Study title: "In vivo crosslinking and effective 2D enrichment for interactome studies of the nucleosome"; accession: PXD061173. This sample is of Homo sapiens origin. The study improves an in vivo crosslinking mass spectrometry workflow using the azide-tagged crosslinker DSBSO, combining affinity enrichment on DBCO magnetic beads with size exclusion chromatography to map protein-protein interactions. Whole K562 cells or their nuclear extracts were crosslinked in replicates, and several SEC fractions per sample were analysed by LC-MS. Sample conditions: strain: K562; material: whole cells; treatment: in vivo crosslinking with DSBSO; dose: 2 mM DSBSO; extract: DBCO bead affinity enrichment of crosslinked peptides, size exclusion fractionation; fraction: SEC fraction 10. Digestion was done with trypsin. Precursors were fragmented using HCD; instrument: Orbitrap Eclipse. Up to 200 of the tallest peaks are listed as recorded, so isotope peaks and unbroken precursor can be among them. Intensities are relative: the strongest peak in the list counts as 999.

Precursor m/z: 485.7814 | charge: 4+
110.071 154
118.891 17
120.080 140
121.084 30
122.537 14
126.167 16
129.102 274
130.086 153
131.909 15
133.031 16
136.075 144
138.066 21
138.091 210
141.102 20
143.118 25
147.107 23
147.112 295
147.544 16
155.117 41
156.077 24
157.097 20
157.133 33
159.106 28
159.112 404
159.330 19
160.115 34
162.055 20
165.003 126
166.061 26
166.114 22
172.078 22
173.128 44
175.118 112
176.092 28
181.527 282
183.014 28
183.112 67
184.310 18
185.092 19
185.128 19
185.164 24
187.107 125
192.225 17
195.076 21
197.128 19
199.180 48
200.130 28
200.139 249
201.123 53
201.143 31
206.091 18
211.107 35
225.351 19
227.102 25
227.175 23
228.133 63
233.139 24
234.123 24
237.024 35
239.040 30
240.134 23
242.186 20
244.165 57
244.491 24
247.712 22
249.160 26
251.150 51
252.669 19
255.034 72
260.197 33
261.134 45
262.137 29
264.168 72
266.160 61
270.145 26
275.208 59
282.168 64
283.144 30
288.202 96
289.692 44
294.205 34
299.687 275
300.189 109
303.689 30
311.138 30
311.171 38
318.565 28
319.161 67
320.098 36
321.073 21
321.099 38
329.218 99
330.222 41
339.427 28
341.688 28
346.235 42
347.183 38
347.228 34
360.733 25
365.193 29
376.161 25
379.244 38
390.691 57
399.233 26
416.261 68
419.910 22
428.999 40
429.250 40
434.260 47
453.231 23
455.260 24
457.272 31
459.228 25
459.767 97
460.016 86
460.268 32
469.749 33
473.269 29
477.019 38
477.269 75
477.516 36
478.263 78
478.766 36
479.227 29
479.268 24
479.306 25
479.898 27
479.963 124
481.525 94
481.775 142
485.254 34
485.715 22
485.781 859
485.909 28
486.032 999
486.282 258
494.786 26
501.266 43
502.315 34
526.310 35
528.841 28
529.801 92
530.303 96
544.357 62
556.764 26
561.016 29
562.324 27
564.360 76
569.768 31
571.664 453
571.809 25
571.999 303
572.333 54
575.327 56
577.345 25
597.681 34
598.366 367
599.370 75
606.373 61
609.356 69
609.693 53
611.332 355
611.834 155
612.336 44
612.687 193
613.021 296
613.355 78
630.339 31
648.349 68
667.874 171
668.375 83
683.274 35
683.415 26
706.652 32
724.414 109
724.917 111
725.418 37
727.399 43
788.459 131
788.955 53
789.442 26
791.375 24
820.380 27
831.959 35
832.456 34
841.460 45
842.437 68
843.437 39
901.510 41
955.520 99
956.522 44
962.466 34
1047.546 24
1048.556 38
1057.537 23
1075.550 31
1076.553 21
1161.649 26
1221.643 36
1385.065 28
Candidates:
#1 NLHKLLYNRPGTVSSLK	confident, 99%
Modified residues: none; Elemental formula: C87H146N26O24; Cleavages seen: 12 of 16; Taxon: Homo sapiens; Neutral mass: 1939.096 Da
Assigned peaks:
parent^4 iso1 486.032
parent^4 485.781
y15^3 571.664
y11^2 611.332
y15^3 iso1 571.999
y1 147.112
y1-H2O 129.102
parent^4 iso2 486.282
a2 200.139
y12^2 667.874
y11^2 iso1 611.834
immonium H 110.071
y1-NH3 130.086
immonium Y 136.075
parent-NH3^4 iso1 481.775
y8 788.459
y13^2 iso1 724.917
y13^2 724.414
y3-H2O 329.218
y10^2 iso1 530.303
parent-NH3^4 481.525
y10^2 529.801
y12^2 iso1 668.375
y16^3 609.356
b2 228.133
b5 606.373
y15^3 iso2 572.333
y16^3 iso1 609.693
y4 434.260
y11^2 iso2 612.336
y3-H2O iso1 330.222
y15^4 428.999
y15^4 iso1 429.250
b3-H2O 347.183
int LHK 379.244
y13^2 iso2 725.418
y11 1221.643
b2-NH3 211.107
b15-H2O^2 831.959
y3 347.228
b15-H2O^2 iso1 832.456
y2 260.197
a2 iso1 201.143
y16^4 457.272
b5^2 303.689
b3 365.193
y2-H2O 242.186